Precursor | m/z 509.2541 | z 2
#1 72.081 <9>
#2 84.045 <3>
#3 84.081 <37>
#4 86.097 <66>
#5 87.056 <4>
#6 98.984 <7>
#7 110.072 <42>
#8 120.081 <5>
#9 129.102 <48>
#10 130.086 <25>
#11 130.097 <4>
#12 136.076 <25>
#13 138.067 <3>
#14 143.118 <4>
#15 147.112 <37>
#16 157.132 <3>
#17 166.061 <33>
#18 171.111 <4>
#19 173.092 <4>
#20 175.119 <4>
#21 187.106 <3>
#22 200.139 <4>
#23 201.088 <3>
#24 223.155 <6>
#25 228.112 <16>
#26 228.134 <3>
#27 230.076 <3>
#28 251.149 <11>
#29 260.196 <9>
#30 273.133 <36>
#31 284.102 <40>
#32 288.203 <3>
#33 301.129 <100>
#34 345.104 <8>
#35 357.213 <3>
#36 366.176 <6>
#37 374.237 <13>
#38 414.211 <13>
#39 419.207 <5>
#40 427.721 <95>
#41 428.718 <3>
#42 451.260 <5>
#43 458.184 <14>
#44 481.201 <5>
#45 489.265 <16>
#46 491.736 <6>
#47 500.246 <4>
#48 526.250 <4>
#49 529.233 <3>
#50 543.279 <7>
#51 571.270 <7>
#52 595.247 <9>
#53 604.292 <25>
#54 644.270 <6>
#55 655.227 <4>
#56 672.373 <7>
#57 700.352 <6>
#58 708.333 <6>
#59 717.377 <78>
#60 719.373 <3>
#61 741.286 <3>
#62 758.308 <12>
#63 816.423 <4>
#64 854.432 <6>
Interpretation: YHLDDNLK
Confidence in the match: very high, 99%
Chemical formula: C45H68N12O15
Bonds covered: 7 of 7
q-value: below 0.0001
Protein match: Bacteriocin-associated integral membrane protein (BATR1942_20270, A0ABM5M486)
Protein positions: 597-604
Precursor neutral mass: 1016.494 Da
Order taken from the database: none
Fragment annotation: [(147.112, "y1"), (260.196, "y2"), (374.237, "y3"), (489.265, "y4"), (604.292, "y5"), (717.377, "y6"), (854.432, "y7"), (427.721, "y7 2+"), (301.129, "b2"), (414.211, "b3"), (529.233, "b4"), (644.270, "b5"), (758.308, "b6"), (129.102, "y1-H2O"), (130.086, "y1-NH3"), (357.213, "y3-NH3"), (700.352, "y6-NH3"), (419.207, "y7-NH3 2+"), (741.286, "b6-NH3"), (273.133, "a2"), (500.246, "precursor-H2O 2+"), (200.139, "internal NL-CO"), (223.155, "internal HL-CO"), (228.134, "internal NL"), (230.076, "internal DN"), (251.149, "internal HL"), (345.104, "internal DDN"), (366.176, "internal HLD"), (458.184, "internal LDDN"), (481.201, "internal HLDD"), (84.081, "Imm-K-NH3"), (86.097, "Imm-L/I"), (87.056, "Imm-N"), (110.072, "Imm-H"), (136.076, "Imm-Y")]

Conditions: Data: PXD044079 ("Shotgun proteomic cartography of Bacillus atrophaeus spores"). Source species: Bacillus atrophaeus ATCC 9372. Sample details: strain: ATCC 9372; material: spores; extract: SDS-PAGE single band, trypsin digest. The enzyme used for digestion was trypsin. Instrument = Q Exactive HF.